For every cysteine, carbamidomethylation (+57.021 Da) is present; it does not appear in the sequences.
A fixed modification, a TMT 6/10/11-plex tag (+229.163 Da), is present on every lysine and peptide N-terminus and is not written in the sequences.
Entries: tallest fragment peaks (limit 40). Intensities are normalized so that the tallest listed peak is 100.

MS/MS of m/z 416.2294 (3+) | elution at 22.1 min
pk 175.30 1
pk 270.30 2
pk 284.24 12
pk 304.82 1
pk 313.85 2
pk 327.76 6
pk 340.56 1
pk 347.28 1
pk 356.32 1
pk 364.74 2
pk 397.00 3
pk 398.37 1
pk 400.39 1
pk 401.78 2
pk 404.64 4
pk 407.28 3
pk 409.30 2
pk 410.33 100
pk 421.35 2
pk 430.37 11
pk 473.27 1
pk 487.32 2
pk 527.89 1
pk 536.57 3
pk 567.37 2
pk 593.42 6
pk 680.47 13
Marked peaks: y(5) at 593.42 | y(6) +S at 680.47 | b(2) +TV at 430.37 | b(3) +H at 567.37 | b(3)++ at 284.24 | b(4)++ +S at 327.76 | prec-H2O+++ at 410.33
Putative peptide: TVHSGDFVR [0.99]
Modified residues: only the fixed ones
Mass error: -0.4 ppm
Share of listed intensity explained: 80%
Cleavages seen: 3 of 8
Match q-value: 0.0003
Neutral mass: 1245.666 Da
Order not shown by the fragments: T1-V2, G5-R9

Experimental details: The sample material stems from Mus musculus. The sample: strain: Diversity Outbred; material: heart; mixed in run: 10 mice of ages 6, 12 and 18 months, both sexes. Proteolytic enzyme: trypsin. Instrument used: Orbitrap Fusion. Fragmentation used: CID. Fragments were measured at unit resolution, so match them within 0.5 m/z.